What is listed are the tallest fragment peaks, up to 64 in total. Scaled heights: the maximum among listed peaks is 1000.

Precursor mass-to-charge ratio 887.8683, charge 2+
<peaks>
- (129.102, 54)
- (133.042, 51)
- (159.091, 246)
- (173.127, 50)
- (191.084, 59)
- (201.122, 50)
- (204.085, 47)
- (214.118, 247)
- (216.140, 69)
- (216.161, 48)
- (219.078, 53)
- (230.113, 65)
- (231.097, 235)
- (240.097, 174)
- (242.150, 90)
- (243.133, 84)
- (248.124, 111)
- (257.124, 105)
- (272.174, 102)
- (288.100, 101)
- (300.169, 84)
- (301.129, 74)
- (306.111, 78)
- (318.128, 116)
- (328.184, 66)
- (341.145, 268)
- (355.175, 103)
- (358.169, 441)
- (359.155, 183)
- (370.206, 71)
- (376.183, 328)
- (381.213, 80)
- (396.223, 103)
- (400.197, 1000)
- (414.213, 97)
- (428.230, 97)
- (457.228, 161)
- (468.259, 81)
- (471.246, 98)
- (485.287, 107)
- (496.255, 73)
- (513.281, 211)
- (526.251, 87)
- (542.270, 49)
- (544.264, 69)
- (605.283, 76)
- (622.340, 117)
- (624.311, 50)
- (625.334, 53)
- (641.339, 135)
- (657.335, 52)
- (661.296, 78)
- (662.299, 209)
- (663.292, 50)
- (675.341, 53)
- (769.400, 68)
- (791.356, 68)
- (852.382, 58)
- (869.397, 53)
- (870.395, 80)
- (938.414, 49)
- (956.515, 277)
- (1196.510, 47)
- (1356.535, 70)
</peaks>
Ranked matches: {"SMSIC[+57.0215]EEFSQQADDK": "85%"}
Chemical formula: C71H111N19O30S2 | Precursor mass error: +2.0 ppm | Bonds covered: 6 of 14 | Protein's organism: Mus musculus | Measured neutral mass: 1773.722 Da
Identified fragments: 791.36 y7 | 938.41 y8 | 1196.51 y10 | 1356.54 y11 | 219.08 b2 | 306.11 b3 | 129.10 y1-18 | 359.16 y3-18 | 288.10 b3-18 | 191.08 a2 | 133.04 immonium C(cam)

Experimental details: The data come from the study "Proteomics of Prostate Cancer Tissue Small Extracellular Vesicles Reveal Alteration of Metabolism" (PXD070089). The sample derives from Mus musculus. Sample conditions: material: prostate tissue small extracellular vesicles; extract: ultracentrifugation with iodixanol density cushion. Digestion of the proteins employed trypsin. Instrument: Q Exactive HF; fragmentation: HCD.